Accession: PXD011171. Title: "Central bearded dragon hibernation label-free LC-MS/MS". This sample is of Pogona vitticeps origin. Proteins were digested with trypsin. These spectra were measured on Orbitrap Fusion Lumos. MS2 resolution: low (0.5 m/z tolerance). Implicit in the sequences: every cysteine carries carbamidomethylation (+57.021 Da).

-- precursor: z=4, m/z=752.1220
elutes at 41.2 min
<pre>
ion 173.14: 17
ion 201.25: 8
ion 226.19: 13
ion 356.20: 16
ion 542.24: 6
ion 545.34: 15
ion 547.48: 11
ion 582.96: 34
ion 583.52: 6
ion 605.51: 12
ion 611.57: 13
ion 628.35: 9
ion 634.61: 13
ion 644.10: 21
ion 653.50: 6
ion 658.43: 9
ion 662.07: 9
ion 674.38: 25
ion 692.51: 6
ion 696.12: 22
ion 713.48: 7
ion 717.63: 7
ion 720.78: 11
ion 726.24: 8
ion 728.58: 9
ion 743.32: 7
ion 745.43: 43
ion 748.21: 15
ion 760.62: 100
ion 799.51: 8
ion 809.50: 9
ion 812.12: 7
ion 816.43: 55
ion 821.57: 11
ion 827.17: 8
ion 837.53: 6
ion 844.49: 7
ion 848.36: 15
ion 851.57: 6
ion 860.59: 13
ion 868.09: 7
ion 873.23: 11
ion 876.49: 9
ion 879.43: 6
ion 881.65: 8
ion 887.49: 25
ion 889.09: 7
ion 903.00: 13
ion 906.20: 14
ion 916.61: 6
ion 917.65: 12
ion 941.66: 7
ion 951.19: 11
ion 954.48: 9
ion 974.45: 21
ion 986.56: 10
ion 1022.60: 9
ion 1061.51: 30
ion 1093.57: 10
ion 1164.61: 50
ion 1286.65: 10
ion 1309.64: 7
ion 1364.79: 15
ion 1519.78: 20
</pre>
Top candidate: TVPIEVNQRGQAAPEEPQSSAAAENRAQG (99%)
Modifications: none | Calculated monoisotopic mass: 3004.4599 Da | Precursor error: -0.3 ppm | Explained intensity: 35% | From protein: Stress-induced protein 1-like (LOC110090600, A0ABM5ELZ5) | Position in protein: 154-182 | Taxon: Pogona vitticeps | Observed mass: 3004.459 Da
Fragment annotation:
* 173.14 = a2
* 201.25 = b2
* 545.34 = y5
* 644.10 = y13++
* 674.38 = y6
* 745.43 = y7
* 799.51 = y8-NH3
* 816.43 = y8
* 821.57 = y16++
* 851.57 = b16-H2O++
* 860.59 = b16++
* 881.65 = b8
* 887.49 = y9
* 974.45 = y10
* 1061.51 = y11
* 1286.65 = y13
* 1364.79 = b13